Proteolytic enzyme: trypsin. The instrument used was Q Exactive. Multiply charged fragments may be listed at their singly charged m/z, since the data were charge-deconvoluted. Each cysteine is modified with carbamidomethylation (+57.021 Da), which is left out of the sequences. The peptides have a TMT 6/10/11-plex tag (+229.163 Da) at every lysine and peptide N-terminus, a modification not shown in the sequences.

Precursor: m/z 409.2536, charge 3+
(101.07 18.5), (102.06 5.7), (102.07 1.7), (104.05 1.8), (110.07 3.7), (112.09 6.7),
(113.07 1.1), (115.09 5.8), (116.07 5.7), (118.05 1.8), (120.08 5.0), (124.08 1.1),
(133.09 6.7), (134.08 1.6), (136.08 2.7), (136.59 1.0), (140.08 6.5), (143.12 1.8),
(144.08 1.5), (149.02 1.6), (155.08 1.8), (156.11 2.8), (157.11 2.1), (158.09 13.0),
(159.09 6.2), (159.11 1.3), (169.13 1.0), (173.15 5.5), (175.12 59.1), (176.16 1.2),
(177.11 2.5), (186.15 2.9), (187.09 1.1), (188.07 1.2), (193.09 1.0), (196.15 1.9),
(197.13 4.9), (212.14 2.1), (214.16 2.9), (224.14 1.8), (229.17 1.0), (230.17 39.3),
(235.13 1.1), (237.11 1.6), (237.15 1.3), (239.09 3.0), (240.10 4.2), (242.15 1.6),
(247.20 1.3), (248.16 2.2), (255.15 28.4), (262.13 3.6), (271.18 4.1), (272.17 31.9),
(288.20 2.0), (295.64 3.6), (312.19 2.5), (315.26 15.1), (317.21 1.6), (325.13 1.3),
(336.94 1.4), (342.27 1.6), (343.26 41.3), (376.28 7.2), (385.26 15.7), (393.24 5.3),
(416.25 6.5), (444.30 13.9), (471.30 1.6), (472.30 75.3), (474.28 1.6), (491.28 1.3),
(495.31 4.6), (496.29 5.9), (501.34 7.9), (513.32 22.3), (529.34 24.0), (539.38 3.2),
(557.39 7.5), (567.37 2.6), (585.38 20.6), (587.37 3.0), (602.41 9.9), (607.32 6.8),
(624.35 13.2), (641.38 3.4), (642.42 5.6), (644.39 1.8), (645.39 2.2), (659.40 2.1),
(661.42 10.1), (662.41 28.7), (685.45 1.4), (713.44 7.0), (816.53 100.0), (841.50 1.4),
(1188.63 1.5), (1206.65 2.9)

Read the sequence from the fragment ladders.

The precursor appears at m/z 409.2536 with charge 3+; its neutral mass is 1224.739 Da.

y series | from C-terminus | start H2O + H+ (19.018):
y1 175.12: +156.10 = R
y2 272.17: +97.05 = P
y3 385.26: +113.09 = L/I
y4 513.32: +128.06 = Q
y5 641.38: +128.06 = Q
Beyond the last y ion, up to the whole peptide (MH+): 584.37 = an unassigned stretch

b ions, from the N-terminus, starting at a proton (1.007):
b1 343.26: +342.25 = L/I with the terminal +229.16
b2 472.30: +129.04 = E
b3 585.38: +113.08 = L/I
b4 713.44: +128.06 = Q
b5 841.50: +128.06 = Q
From the last b ion to the whole peptide (MH+, less water): 366.24 = an unassigned stretch

Peptide match LELQQLPR; calc. mass 1224.739 Da. Note that the steps do not separate L from I.

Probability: 99%
Annotated peaks:
imm Q: 101.07
imm E: 102.06
imm R-NH3: 112.09
y2²⁺: 136.59
y1-H2O: 157.11
y1-NH3: 158.09
y1: 175.12
internal LQ-CO: 214.16
tag ion: 230.17
internal LQ: 242.15
y2-NH3: 255.15
y2: 272.17
a1: 315.26
b1: 343.26
y3: 385.26
a2: 444.30
b2: 472.30
y4-H2O: 495.31
y4-NH3: 496.29
y4: 513.32
a3: 557.39
b3-H2O: 567.37
b3: 585.38
y5-NH3: 624.35
y5: 641.38
a4: 685.45
b4: 713.44
b5: 841.50